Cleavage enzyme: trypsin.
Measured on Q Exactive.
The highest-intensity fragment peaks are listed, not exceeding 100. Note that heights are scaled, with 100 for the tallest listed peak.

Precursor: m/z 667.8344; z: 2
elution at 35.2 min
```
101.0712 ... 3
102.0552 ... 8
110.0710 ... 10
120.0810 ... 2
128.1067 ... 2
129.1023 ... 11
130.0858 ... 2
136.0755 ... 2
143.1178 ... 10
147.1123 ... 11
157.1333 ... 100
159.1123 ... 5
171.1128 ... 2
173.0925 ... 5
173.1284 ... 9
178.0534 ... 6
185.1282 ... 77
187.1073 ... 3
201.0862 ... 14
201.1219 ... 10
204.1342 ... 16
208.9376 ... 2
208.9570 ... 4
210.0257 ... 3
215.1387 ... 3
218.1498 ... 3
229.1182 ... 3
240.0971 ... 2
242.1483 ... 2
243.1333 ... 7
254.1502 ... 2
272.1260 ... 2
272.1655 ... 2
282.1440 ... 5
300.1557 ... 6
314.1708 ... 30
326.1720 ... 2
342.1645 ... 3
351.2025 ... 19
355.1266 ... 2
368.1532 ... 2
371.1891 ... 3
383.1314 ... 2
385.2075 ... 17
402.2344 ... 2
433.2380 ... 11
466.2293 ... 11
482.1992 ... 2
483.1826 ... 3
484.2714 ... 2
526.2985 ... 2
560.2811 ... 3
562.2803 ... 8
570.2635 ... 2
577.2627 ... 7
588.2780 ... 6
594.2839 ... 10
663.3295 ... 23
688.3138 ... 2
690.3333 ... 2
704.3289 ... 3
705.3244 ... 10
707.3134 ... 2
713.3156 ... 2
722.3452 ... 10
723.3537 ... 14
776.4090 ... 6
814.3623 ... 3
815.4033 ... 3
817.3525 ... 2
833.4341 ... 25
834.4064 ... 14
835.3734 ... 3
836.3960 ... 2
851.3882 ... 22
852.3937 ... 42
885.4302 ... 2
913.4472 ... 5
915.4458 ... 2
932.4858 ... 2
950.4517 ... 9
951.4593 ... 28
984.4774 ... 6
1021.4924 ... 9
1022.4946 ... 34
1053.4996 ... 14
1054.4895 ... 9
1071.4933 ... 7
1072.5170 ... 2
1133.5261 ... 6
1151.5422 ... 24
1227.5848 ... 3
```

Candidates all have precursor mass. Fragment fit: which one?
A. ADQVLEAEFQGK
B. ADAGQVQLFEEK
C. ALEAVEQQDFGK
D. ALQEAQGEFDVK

Which one? C, ALEAVEQQDFGK.

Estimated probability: 0.99
Ion assignments:
a2	157.13
b2	185.13
b3	314.17
y7	851.39
y3	351.20
b4	385.21
y2	204.13
internal EA	201.09
y1-H2O	129.10
y1	147.11
y4	466.23
y6-NH3	705.32
y5	594.28
internal AV-CO	143.12
y6	722.35
y9	1021.49
y8	950.45
imm E	102.06
internal LE	243.13
y5-NH3	577.26
internal EAV	300.16
internal EA-CO	173.09
internal EAV-H2O	282.14
internal LE-CO	215.14
internal VE	229.12
y2-NH3	187.11
y6-H2O	704.33
imm Q	101.07
internal AV	171.11
imm F	120.08
y1-NH3	130.09
b5	484.27
Another precursor seems to contribute: VTYSHPEVASVGLTESQAK, 3+, precursor 668.34. Ions: b2 201.12, y2 218.15, y4 433.24, y5 562.28, b5 588.28, y6 663.33, y7 776.41, y8 833.43, b9 984.48